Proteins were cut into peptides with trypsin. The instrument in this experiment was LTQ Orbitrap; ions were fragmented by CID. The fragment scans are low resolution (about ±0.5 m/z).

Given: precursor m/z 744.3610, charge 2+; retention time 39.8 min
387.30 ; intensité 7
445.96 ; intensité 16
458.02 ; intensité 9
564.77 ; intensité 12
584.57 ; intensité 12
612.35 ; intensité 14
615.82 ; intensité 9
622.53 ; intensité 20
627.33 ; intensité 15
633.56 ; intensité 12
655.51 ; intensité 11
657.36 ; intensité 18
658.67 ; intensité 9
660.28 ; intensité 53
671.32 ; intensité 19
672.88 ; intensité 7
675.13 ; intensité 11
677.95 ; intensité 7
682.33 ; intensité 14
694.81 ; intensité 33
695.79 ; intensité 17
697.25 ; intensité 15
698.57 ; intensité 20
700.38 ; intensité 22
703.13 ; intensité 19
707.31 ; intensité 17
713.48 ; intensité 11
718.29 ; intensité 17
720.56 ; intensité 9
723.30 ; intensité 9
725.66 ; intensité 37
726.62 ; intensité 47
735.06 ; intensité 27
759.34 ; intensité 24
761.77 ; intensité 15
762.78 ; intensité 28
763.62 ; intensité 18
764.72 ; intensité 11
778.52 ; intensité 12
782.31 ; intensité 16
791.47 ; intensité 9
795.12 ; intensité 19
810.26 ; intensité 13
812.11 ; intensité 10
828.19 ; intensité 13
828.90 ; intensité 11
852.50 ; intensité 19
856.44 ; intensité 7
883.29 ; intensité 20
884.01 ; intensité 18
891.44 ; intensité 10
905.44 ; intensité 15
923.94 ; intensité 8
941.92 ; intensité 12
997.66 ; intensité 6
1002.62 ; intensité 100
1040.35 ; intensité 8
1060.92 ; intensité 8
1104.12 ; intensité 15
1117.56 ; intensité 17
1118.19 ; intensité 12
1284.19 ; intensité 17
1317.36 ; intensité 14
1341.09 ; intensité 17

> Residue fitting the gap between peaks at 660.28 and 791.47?
The gap amounts to 131.19; the matching residue is methionine (M) at residue mass 131.04.

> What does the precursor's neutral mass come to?
Mass (neutral) 1486.707 Da, computed as (m/z − 1.00728) × 2.

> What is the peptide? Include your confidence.
VASIDPGGMPGSQSGK
Confidence: 0.99

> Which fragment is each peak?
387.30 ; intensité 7 y8-H2O^2
445.96 ; intensité 16 ?
458.02 ; intensité 9 ?
564.77 ; intensité 12 ?
584.57 ; intensité 12 ?
612.35 ; intensité 14 a7
615.82 ; intensité 9 y13^2
622.53 ; intensité 20 ?
627.33 ; intensité 15 ?
633.56 ; intensité 12 ?
655.51 ; intensité 11 ?
657.36 ; intensité 18 ?
658.67 ; intensité 9 ?
660.28 ; intensité 53 y7
671.32 ; intensité 19 ?
672.88 ; intensité 7 ?
675.13 ; intensité 11 ?
677.95 ; intensité 7 ?
682.33 ; intensité 14 ?
694.81 ; intensité 33 y15^2
695.79 ; intensité 17 ?
697.25 ; intensité 15 b8
698.57 ; intensité 20 ?
700.38 ; intensité 22 ?
703.13 ; intensité 19 ?
707.31 ; intensité 17 ?
713.48 ; intensité 11 ?
718.29 ; intensité 17 ?
720.56 ; intensité 9 ?
723.30 ; intensité 9 ?
725.66 ; intensité 37 ?
726.62 ; intensité 47 ?
735.06 ; intensité 27 ?
759.34 ; intensité 24 ?
761.77 ; intensité 15 ?
762.78 ; intensité 28 ?
763.62 ; intensité 18 ?
764.72 ; intensité 11 ?
778.52 ; intensité 12 ?
782.31 ; intensité 16 ?
791.47 ; intensité 9 y8
795.12 ; intensité 19 ?
810.26 ; intensité 13 ?
812.11 ; intensité 10 ?
828.19 ; intensité 13 ?
828.90 ; intensité 11 ?
852.50 ; intensité 19 ?
856.44 ; intensité 7 ?
883.29 ; intensité 20 ?
884.01 ; intensité 18 ?
891.44 ; intensité 10 ?
905.44 ; intensité 15 y10
923.94 ; intensité 8 ?
941.92 ; intensité 12 ?
997.66 ; intensité 6 ?
1002.62 ; intensité 100 y11
1040.35 ; intensité 8 ?
1060.92 ; intensité 8 ?
1104.12 ; intensité 15 ?
1117.56 ; intensité 17 y12
1118.19 ; intensité 12 ?
1284.19 ; intensité 17 ?
1317.36 ; intensité 14 ?
1341.09 ; intensité 17 ?